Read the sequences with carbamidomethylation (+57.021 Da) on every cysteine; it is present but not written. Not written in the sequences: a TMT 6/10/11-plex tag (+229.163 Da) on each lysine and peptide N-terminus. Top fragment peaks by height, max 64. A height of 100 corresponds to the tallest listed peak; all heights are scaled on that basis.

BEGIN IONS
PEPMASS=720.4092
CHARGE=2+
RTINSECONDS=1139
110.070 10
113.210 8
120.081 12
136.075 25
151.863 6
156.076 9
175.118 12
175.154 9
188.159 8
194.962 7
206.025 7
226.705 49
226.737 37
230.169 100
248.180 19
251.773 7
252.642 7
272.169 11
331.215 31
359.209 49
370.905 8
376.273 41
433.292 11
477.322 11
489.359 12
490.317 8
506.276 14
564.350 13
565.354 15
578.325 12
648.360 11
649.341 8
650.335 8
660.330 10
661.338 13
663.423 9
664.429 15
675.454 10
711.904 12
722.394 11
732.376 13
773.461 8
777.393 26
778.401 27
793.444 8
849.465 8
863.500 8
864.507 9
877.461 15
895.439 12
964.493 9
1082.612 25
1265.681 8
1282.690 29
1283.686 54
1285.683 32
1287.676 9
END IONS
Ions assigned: 230.169 intact tag | 359.209 b1 | 376.273 y1 | 331.215 a1 | 777.393 b5 | 506.276 b2 | 564.350 y3 | 711.904 p-NH3^2+ | 120.081 Imm-F | 648.360 b4 | 477.322 y2 | 663.423 y4 | 863.500 y6
Leading candidate: EFAAEVSTK
Confidence: 0.99
Modifications: only the fixed ones
Theoretical neutral mass: 1438.8073 Da
Intensity explained: 34%
Neutral mass: 1438.804 Da

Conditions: Sample organism: Arabidopsis thaliana. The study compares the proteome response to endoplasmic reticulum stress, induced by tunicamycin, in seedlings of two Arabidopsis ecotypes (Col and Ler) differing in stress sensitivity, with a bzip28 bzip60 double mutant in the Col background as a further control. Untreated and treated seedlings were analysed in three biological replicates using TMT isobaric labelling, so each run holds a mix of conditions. Sample conditions: material: whole seedlings. Protease: trypsin. The mass spectrometer used was Q Exactive, with HCD as the fragmentation method.